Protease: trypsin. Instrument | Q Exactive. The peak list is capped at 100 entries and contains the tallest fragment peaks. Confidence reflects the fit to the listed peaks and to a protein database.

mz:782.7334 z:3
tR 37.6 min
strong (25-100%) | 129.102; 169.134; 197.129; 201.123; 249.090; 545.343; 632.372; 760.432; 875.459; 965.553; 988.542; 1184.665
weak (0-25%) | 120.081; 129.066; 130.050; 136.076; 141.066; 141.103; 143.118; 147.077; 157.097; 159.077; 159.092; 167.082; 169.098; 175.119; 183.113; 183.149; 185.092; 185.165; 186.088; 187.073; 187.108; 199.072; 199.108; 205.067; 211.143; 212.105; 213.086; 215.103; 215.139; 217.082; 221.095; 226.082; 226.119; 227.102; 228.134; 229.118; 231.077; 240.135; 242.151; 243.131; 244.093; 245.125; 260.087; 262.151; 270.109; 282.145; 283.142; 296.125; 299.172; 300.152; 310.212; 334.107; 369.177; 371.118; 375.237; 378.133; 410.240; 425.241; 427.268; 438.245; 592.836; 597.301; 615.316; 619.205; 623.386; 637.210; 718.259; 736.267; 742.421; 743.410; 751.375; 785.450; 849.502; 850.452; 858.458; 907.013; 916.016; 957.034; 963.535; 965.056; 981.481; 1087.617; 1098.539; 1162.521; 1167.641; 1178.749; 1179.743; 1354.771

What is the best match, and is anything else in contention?
M(ox)TESGDVKQGLPVLDQSGLISR, probability 0.99

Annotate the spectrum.
m/z 1184.67: y11
m/z 875.46: y8
m/z 760.43: y7
m/z 988.54: y9
m/z 169.13: internal PV-CO
m/z 249.09: b2
m/z 197.13: internal PV
m/z 632.37: y6
m/z 201.12: internal IS
m/z 545.34: y5
m/z 743.41: y7-NH3
m/z 185.09: b2-CH4SO
m/z 175.12: y1
m/z 427.27: internal KQGL
m/z 221.10: a2
m/z 1087.62: y10
m/z 229.12: internal LD
m/z 299.17: internal QGL
m/z 425.24: internal PVLD
m/z 262.15: y2
m/z 1354.77: y13
m/z 378.13: b3
m/z 244.09: internal DQ
m/z 375.24: y3
m/z 260.09: internal SGD
m/z 187.11: internal DV-CO
m/z 637.21: b6
m/z 592.84: y11++
m/z 186.09: internal QG
m/z 310.21: internal LPV
m/z 742.42: y7-H2O
m/z 183.15: internal LP-CO
m/z 217.08: internal ES
m/z 199.07: internal ES-H2O
m/z 183.11: internal IS-H2O
m/z 245.13: y2-NH3
m/z 211.14: internal LP
m/z 1098.54: b11-CH4SO
m/z 215.10: internal DV
m/z 231.08: b2-H2O
m/z 619.21: b6-H2O
m/z 1167.64: y11-NH3

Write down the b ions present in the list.
b2, b3 and b6.

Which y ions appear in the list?
y1, y2, y3, y5, y6, y7, y8, y9, y10, y11 and y13.

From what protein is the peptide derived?
Translation initiation factor 5A-like N-terminal domain-containing protein (AA0117_g4988, A0A4Q4NIL3, Alternaria alternata), residues 604 to 625 (other genes whose proteins hold it: 1).

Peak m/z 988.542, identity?
Peak m/z 988.542 -> y9: the last 9 residues (LDQSGLISR), charge 1+.